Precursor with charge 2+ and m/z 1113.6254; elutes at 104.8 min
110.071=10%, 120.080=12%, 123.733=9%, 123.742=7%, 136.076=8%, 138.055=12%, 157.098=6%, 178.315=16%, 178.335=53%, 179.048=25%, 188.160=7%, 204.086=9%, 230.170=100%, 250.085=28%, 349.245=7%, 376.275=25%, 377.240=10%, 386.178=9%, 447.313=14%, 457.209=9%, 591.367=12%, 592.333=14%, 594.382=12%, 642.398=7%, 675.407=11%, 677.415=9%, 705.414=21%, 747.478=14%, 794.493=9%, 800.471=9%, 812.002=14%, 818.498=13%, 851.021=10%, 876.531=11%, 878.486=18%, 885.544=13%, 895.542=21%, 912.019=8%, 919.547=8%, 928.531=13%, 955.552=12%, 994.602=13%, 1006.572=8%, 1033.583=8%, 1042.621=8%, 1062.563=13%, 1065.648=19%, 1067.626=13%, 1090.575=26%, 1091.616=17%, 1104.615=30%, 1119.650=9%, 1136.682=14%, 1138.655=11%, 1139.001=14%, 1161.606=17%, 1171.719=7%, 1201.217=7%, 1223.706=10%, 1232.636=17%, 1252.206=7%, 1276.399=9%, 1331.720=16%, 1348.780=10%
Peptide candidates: {"[TMT6plex]-MLSAEEK[Lactyl]AAVTSLFAK[TMT6plex]": "70%"}
Measured neutral mass: 2225.236 Da
Peak labels: 376.275 -> y1+, 447.313 -> y2+, 594.382 -> y3+, 794.493 -> y5+, 895.542 -> y6+, 994.602 -> y7+, 1065.648 -> y8+, 1136.682 -> y9+, 1090.575 -> b7+, 1161.606 -> b8+, 1232.636 -> b9+, 1331.720 -> b10+, 1119.650 -> y9-NH3+, 1062.563 -> a7+, 1104.615 -> prec-H2O++, 120.080 -> imm. F, 230.170 -> whole tag

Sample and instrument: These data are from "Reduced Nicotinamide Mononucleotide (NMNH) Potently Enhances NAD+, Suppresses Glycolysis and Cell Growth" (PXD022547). Sampled organism(s): Homo sapiens. Sample conditions: material: cultured cells. The digestion used trypsin. Tandem mass spectra were obtained on Orbitrap Fusion Lumos by means of HCD fragmentation.